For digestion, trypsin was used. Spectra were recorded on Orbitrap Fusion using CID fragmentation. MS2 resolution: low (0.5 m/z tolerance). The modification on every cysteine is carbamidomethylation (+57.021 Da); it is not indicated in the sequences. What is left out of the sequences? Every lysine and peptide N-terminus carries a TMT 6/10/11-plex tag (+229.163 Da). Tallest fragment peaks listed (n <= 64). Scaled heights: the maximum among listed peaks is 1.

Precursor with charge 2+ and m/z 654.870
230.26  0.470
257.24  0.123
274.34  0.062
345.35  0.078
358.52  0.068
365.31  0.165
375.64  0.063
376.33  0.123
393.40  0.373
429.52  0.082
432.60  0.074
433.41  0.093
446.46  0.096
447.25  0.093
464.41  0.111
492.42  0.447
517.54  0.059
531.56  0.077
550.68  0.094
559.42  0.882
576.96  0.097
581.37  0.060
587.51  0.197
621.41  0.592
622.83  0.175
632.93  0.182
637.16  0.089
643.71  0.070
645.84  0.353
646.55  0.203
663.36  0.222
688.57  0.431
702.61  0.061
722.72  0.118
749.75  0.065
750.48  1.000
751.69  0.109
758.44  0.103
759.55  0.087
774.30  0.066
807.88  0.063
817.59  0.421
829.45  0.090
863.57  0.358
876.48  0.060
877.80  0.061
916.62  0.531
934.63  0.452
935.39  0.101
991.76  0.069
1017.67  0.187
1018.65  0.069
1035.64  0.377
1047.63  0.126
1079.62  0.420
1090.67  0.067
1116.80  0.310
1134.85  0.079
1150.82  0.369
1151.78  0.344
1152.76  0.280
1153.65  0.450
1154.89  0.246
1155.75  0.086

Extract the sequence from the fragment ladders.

Precursor neutral mass is 1307.725 Da (m/z 654.870, charge state 2+).

y series read C-terminus first; origin at water plus a proton (19.018):
y2 274.34: +255.32 = a gap that fits R + V (order open)
y4 446.46: +172.12 = a gap that fits A + T, or D + G (order open)
y5 559.42: +112.96 = L/I
y6 688.57: +129.15 = E
y7 817.59: +129.02 = E
y8 916.62: +99.03 = V
Step from the final y ion to the whole peptide (MH+): 392.11 = Y with the terminal +229.16

b series read N-terminus first; origin at a proton (1.007):
b1 393.40: +392.39 = Y with the terminal +229.16
b2 492.42: +99.02 = V
b3 621.41: +128.99 = E
b4 750.48: +129.07 = E
b5 863.57: +113.09 = L/I
b6 934.63: +71.06 = A
b7 1035.64: +101.01 = T
b8 1134.85: +99.21 = V
What remains between the final b ion and the whole peptide (MH+, less water)? 155.87 = R

Match: YVEELATVR, calculated mass 1307.729 Da. Telling L from I takes more than these masses.

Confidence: firm, 99%
Fragment annotation: b4 at 750.48 | y5 at 559.42 | b3 at 621.41 | y8 at 916.62 | b6 at 934.63 | b2 at 492.42 | y6 at 688.57 | y7 at 817.59 | b7 at 1035.64 | b1 at 393.40 | b5 at 863.57 | precursor-H2O²⁺ at 645.84 | b7-H2O at 1017.67 | a1 at 365.31 | y2-NH3 at 257.24 | a2 at 464.41 | y4 at 446.46 | b8 at 1134.85 | y2 at 274.34